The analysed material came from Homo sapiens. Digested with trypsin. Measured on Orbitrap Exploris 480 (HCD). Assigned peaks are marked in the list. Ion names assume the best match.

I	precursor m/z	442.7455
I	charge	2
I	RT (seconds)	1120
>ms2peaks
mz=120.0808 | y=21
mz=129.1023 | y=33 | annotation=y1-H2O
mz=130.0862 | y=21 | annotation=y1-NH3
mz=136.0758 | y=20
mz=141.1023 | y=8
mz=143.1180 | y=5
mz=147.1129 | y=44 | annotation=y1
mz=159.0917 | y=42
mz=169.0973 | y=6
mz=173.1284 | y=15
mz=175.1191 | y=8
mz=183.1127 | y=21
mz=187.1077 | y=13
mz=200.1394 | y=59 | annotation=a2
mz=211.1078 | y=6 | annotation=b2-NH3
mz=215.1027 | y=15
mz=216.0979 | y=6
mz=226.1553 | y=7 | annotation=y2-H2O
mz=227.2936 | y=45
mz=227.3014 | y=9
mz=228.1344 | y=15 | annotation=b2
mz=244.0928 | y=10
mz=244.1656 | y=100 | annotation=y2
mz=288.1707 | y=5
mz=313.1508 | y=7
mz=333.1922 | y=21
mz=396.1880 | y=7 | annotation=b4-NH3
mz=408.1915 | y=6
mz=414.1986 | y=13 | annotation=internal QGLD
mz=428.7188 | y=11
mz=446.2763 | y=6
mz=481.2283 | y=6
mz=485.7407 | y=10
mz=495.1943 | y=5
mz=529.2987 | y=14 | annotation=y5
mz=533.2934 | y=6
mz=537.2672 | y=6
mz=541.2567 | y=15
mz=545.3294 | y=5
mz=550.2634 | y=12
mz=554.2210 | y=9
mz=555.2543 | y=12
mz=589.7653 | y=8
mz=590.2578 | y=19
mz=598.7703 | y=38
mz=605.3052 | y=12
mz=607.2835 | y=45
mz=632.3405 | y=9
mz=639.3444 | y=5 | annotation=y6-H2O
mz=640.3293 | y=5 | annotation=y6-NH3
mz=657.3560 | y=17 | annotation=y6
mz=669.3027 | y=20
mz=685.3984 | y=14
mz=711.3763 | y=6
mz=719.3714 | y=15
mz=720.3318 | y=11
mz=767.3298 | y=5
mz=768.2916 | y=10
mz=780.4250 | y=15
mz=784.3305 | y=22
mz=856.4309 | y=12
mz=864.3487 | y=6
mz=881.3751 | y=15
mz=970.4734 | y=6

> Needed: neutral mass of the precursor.
883.476 Da, obtained as 2 × (m/z − 1.00728).

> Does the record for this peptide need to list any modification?
No modification to report.

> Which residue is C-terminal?
Lysine, i.e. K.

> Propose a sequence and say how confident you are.
NLQGLDPK (strong, 95%)
Looks chimeric with: LNENHSGELWK [z=3] - y2 333.1922, y3 446.2763, y5 632.3405, y6 719.3714, y7 856.4309, b8 881.3751, y8 970.4734